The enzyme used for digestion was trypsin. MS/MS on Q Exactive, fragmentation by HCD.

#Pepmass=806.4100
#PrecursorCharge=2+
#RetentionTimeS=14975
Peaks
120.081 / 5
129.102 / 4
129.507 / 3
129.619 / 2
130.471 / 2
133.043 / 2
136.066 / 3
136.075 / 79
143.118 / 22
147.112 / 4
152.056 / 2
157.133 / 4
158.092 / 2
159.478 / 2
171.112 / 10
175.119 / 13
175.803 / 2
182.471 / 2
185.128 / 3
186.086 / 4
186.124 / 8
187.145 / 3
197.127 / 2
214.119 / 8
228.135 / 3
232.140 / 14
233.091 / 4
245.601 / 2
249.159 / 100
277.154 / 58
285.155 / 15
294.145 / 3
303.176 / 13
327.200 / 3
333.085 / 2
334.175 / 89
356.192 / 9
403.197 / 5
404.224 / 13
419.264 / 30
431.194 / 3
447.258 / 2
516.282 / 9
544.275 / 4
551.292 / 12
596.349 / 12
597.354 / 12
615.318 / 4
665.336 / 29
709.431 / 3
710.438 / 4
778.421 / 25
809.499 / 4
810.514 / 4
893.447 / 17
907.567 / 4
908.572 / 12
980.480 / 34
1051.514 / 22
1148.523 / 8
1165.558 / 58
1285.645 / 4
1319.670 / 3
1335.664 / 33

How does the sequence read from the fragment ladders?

The precursor sits at m/z 806.4100 with charge 2+, so the neutral mass is 1610.805 Da.

The y-ion series, read from the C-terminus, with a start of 19.018 (water plus a proton):
y1 175.119: +156.101 = R
y2 232.140: +57.021 = G
y3 303.176: +71.036 = A
y4 404.224: +101.048 = T
y5 551.292: +147.068 = F
y6 665.336: +114.044 = N
y7 778.421: +113.085 = L/I
y8 893.447: +115.026 = D
y9 980.480: +87.033 = S
y10 1051.514: +71.034 = A
y11 1165.558: +114.044 = N
y13 1335.664: +170.106 = a gap that may be A + V, or G + L/I (this step gives no order)
Spacing between the final y ion and MH+: 276.15 = a gap that may be L/I + Y (this step gives no order)

The b ladder begins at 1.007 (a proton) and is read from the N-terminus:
b2 277.154: +276.147 = a gap that may be L/I + Y (this step gives no order)
b3 334.175: +57.021 = G
b4 447.258: +113.083 = L/I

What the steps support is <276.147>GLNASDLNFTAGR; they leave the rest open. I and L are not distinguished.

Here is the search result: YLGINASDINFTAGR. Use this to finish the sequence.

276.147: YL, 276.147 by calculation
Total: 1610.805 Da calculated, 1610.805 Da from the precursor.

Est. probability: 99%
Annotated peaks:
immonium F	120.081
immonium Y	136.075
internal-LG-28	143.118
y1-17	158.092
internal-LG	171.112
y1	175.119
internal-NA	186.086
internal-IN	228.135
y2	232.140
a2	249.159
b2	277.154
internal-GIN	285.155
y3	303.176
b3	334.175
internal-GINA	356.192
y4	404.224
a4	419.264
b4	447.258
b5-17	544.275
y5	551.292
b6-17	615.318
y6	665.336
y7	778.421
y8	893.447
y9	980.480
y10	1051.514
y11-17	1148.523
y11	1165.558
y13	1335.664